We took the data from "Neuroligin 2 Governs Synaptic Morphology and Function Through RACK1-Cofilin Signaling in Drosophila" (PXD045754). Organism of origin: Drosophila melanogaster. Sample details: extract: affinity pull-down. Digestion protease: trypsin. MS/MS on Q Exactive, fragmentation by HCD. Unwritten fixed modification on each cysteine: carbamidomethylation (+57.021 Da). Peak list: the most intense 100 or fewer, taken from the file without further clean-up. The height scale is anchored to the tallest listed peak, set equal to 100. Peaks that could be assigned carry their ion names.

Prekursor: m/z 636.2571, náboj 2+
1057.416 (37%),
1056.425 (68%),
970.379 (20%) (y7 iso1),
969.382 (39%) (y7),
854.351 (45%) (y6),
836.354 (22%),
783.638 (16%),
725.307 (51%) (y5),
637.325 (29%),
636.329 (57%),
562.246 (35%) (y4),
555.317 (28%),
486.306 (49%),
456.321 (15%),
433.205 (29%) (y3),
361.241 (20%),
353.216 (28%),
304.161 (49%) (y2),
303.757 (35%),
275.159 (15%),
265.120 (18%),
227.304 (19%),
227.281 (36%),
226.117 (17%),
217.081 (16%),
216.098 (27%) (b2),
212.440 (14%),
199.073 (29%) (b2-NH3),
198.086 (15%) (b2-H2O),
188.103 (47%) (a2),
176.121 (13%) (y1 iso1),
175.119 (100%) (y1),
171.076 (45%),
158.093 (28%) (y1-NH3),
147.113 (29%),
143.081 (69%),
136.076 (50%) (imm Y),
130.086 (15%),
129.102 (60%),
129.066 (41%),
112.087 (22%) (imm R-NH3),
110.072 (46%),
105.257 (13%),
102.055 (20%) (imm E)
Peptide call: NTSDEYEEER
Confidence: secure, 99%
Alternative assignments: nothing close
Molecular formula: C50H74N14O25 | Monoisotopic mass: 1270.4950 Da | Intensity explained: 42% | Bond coverage: 8 of 9 | Protein match: Signal recognition particle subunit SRP72 (Srp72, Q5BHY9) | Precursor neutral mass: 1270.500 Da | Order not fixed by the main ion series: N1-T2